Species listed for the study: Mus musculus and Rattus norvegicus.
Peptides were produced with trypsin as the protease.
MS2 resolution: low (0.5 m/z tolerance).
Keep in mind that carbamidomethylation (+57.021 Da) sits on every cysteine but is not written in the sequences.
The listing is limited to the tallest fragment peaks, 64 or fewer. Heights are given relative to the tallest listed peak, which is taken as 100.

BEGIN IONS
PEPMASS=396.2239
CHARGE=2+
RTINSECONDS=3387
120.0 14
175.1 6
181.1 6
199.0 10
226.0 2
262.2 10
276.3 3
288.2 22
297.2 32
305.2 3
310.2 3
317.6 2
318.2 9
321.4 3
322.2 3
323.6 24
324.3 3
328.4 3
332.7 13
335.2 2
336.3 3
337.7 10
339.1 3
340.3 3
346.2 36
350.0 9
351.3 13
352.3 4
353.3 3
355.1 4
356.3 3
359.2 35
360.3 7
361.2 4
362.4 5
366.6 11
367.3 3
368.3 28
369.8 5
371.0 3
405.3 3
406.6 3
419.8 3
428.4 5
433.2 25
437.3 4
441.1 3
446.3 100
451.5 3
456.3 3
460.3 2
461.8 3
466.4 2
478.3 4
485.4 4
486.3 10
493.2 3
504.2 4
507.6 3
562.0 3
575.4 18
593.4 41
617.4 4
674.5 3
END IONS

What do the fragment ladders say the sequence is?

Precursor record: m/z 396.2239 | charge 2+ | neutral mass 790.433 Da.

Series: y; read from: C-terminus; start: water plus a proton (19.018):
y1 175.1: +156.1 = R
y2 288.2: +113.1 = L/I
y3 359.2: +71.0 = A
y4 446.3: +87.1 = S
y5 593.4: +147.1 = F
Last y ion to MH+: 198.0 = tentatively P + T, or V + V, order unknown

The b series is read from the N-terminus and starts from a proton (1.007):
b2 199.0: +198.0 = tentatively P + T, or V + V, order unknown
b3 346.2: +147.2 = F
b4 433.2: +87.0 = S
b5 504.2: +71.0 = A
b6 617.4: +113.2 = L/I
MH+ - H2O - last b ion: 156.0 = R

Putting the steps together: <gap 198.0>FSALR. This is not a full sequence. Leu and Ile weigh the same, so both are written L.

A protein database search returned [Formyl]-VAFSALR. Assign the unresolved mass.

- [Formyl]-VA: calculated 198.100, observed 198.0
The whole peptide comes to 790.434 Da, against 790.433 measured.

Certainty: strong, 90%
Marked peaks: 120.0 (imm(F)); 175.1 (y1); 181.1 (b2-H2O); 199.0 (b2); 288.2 (y2); 297.2 (y5 2+); 318.2 (a3); 332.7 (y6 2+); 346.2 (b3); 359.2 (y3); 360.3 (y3 iso1); 433.2 (b4); 446.3 (y4); 486.3 (b5-H2O); 504.2 (b5); 575.4 (y5-H2O); 593.4 (y5); 617.4 (b6)